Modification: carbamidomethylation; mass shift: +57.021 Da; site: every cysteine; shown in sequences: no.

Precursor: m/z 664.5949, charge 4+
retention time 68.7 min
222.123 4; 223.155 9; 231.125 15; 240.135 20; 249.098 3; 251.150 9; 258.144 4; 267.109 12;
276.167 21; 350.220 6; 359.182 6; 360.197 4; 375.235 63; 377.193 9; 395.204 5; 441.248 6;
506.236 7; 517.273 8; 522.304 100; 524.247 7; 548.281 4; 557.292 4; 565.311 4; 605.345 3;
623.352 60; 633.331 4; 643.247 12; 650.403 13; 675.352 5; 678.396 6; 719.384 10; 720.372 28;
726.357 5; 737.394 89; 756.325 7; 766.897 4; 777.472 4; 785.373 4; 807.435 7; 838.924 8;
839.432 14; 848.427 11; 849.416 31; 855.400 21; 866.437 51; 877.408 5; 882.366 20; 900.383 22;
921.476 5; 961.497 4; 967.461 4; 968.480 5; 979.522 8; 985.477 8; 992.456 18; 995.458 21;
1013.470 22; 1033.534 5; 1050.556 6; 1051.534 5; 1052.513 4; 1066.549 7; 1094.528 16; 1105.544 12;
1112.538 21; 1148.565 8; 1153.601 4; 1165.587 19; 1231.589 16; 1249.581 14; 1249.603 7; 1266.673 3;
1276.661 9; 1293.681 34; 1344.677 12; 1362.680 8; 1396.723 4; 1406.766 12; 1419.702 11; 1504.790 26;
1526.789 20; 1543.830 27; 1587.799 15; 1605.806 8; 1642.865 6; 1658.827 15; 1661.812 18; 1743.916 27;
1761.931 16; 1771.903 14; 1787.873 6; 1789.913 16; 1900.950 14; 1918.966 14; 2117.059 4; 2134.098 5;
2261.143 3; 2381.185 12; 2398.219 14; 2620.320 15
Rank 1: EKHEGGFDLVHIKDALENTFVTR
How sure: 99%
Chemical formula: C118H183N33O37; Calculated mass: 2654.3453 Da; Share of listed intensity explained: 74%; Cleavages seen: 17 of 22; Precursor neutral mass: 2654.350 Da
Assigned peaks: 522.304 -> y4; 737.394 -> y6; 375.235 -> y3; 623.352 -> y5; 866.437 -> y7; 1293.681 -> y11; 849.416 -> y7-NH3; 720.372 -> y6-NH3; 1543.830 -> y13; 900.383 -> b8; 1013.470 -> b9; 276.167 -> y2; 1112.538 -> b10; 995.458 -> b9-H2O; 240.135 -> b2-H2O; 1526.789 -> y13-NH3; 1165.587 -> y10; 1094.528 -> b10-H2O; 1789.913 -> b16; 1761.931 -> a16; 1231.589 -> b11-H2O; 1658.827 -> b15-H2O; 1587.799 -> b14-H2O; 2398.219 -> y21; 839.432 -> b15 2+ isotope; 1918.966 -> b17; 1900.950 -> b17-H2O; 1771.903 -> b16-H2O; 1406.766 -> y12; 267.109 -> internal-HE; 2381.185 -> y21-NH3; 1344.677 -> b12-H2O; 848.427 -> y7-H2O; 719.384 -> y6-H2O; 1276.661 -> y11-NH3; 251.150 -> internal-HI; 377.193 -> b3-H2O; 223.155 -> internal-HI-CO; 838.924 -> b15 2+; 1148.565 -> y10-NH3; 985.477 -> a9; 1605.806 -> b14; 1362.680 -> b12; 979.522 -> y8; 517.273 -> y9-NH3 2+; 524.247 -> b4; 506.236 -> b4-H2O; 1249.603 -> b11; 1050.556 -> y9; 350.220 -> internal-LVH; 395.204 -> b3; 1033.534 -> y9-NH3; 360.197 -> y6-H2O 2+; 258.144 -> b2; 2261.143 -> y20; 605.345 -> y5-H2O; 249.098 -> internal-HE-H2O

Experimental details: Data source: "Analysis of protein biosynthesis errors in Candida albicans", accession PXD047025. The origin of the sample is Candida albicans. Sample details: strain: T0; genotype: wild type; material: cells; medium: YPD; time: exponential phase (OD 1.0-1.5). enzyme=trypsin. MS used: Q Exactive.